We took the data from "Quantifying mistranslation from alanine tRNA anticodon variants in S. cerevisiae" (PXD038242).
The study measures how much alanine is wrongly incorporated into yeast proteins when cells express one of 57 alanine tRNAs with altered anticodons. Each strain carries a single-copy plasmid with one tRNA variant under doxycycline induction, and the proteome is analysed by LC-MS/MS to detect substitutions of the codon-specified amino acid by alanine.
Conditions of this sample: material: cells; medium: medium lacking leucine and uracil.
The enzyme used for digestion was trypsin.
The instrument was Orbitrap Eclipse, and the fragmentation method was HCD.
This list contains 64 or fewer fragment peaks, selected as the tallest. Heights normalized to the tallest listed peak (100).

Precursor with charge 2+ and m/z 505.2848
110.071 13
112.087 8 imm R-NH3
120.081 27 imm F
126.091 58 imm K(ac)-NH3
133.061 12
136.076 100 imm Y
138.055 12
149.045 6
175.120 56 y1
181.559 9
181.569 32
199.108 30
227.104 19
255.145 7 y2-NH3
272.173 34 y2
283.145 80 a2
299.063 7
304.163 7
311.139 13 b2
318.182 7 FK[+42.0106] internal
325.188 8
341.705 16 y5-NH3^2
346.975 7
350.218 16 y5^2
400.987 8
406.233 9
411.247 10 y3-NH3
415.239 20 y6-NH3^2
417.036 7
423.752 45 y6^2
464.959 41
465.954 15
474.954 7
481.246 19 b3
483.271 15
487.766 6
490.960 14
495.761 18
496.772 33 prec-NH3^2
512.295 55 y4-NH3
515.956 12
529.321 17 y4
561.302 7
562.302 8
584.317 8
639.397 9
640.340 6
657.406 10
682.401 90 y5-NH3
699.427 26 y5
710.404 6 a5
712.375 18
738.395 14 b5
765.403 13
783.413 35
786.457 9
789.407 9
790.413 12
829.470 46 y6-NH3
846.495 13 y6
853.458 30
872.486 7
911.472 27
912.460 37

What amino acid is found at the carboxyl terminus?
Arginine (R).

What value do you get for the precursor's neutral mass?
The expression (m/z − 1.00728) × 2 evaluates to 1008.555 Da.

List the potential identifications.
YFK[+42.0106]TRPR (99%)

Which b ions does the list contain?
b2, b3 and b5.

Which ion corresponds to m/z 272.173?
You are looking at y2 at m/z 272.173, which corresponds to the last 2 residues (PR), charge 1+.

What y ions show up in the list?
y1, y2, y4, y5 and y6.